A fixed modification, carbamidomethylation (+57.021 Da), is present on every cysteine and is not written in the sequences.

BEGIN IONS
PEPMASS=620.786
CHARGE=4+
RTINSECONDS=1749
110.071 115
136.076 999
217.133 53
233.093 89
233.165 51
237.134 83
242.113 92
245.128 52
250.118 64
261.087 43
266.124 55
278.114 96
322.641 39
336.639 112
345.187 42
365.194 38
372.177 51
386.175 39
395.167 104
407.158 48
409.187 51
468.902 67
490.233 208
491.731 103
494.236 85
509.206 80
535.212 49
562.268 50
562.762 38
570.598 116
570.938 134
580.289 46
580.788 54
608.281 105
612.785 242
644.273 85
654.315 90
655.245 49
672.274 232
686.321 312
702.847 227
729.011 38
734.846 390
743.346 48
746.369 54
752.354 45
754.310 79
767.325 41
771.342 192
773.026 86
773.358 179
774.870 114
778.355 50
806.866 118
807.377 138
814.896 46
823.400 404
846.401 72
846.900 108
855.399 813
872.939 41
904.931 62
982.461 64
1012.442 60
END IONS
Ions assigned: 409.19 = y3+; 562.27 = y10++; 612.79 = y11++; 686.32 = y12++; 734.85 = y13++; 490.23 = y13+++; 778.36 = y14++; 806.87 = y15++; 855.40 = y16++; 570.60 = y16+++; 904.93 = y17++; 773.03 = y21+++; 278.11 = b2+; 407.16 = b3+; 535.21 = b4+; 672.27 = b5+; 336.64 = b5++; 771.34 = b6+; 386.18 = b6++; 1012.44 = b9+; 345.19 = y3-CH4SO+; 580.79 = y11-CH4SO++; 702.85 = y13-CH4SO++; 774.87 = y15-CH4SO++; 823.40 = y16-CH4SO++; 846.40 = y16-H2O++; 872.94 = y17-CH4SO++; 261.09 = b2-NH3+; 655.25 = b5-NH3+; 754.31 = b6-NH3+; 250.12 = a2+; 743.35 = a6+; 217.13 = internal-PF-CO; 237.13 = internal-HV; 242.11 = internal-PGS; 245.13 = internal-PF; 266.12 = internal-QH; 365.19 = internal-QHV; 395.17 = internal-EQH; 494.24 = internal-EQHV; 110.07 = immonium H; 136.08 = immonium Y; 773.36 = y21+++ iso1; 846.90 = y16-H2O++ iso1
Peptide candidates:
#1 YNEQHVPGSPFTARVTGDDSM(+15.99)R (99%)
Formula: C104H158N32O37S; Calculated mass: 2479.1186 Da; Share of listed intensity explained: 82%; Protein match: Filamin-A (FLNA, P21333); Residues: 1938-1959; Residues the ladder does not order: A13-D19, S20-R22

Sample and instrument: Source species: Homo sapiens. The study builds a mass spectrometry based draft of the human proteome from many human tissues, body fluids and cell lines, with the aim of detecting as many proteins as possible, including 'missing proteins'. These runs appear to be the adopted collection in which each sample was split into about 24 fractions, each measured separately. Cleaved with trypsin. Ions fragmented via HCD.